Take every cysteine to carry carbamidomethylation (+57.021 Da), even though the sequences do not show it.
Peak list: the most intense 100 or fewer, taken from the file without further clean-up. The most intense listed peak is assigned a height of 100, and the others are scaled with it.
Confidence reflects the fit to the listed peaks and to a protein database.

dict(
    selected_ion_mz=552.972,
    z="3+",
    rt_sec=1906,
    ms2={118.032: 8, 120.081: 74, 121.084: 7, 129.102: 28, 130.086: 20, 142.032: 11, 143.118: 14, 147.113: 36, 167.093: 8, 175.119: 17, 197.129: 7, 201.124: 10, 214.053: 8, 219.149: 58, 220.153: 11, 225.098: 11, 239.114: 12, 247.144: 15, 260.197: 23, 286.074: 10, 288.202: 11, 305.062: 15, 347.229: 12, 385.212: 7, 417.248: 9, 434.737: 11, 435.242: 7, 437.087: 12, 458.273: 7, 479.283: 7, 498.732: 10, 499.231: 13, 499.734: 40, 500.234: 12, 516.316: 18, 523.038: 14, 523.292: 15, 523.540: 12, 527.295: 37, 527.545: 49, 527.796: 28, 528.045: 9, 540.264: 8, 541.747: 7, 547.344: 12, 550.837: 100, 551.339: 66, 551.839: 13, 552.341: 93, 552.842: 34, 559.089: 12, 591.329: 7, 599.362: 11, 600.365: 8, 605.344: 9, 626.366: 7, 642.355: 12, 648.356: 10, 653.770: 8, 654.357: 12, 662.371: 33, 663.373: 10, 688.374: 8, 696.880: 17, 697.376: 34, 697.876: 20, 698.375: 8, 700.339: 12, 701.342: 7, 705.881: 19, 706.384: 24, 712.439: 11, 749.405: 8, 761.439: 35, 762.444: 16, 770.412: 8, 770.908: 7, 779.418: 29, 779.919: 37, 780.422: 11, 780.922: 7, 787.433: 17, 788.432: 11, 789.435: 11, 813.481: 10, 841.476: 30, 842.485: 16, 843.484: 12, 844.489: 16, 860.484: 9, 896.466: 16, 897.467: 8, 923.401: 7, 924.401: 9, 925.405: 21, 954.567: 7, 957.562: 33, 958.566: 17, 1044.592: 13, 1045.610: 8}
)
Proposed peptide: VFQTHSPVIDSISVK - 99%
Modified residues: none | Molecular formula: C75H121N19O23 | Matched intensity: 33% | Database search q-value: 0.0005 | Observed mass: 1655.894 Da | Residues the ladder does not order: Q3-T4, P7-V8, D10-V14
Peaks accounted for: immonium F = 120.081; immonium F iso1 = 121.084; y1-H2O+ = 129.102; y1-NH3+ = 130.086; y1+ = 147.113; a2+ = 219.149; a2+ iso1 = 220.153; b2+ = 247.144; y9++ = 479.283; y11++ = 591.329; y6+ = 648.356; y13-H2O++ = 696.880; b6+ = 700.339; b6+ iso1 = 701.342; y13++ = 705.881; y13++ iso1 = 706.384; y7+ = 761.439; y7+ iso1 = 762.444; y14-H2O++ = 770.412; y14-H2O++ iso1 = 770.908; y14++ = 779.418; y14++ iso1 = 779.919; y14++ iso2 = 780.422; y14++ iso3 = 780.922; b8+ = 896.466; b8+ iso1 = 897.467; y9+ = 957.562; y9+ iso1 = 958.566; y10+ = 1044.592

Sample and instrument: Sample conditions: method: data-dependent acquisition. The proteins had been digested by trypsin. Dissociation method: HCD.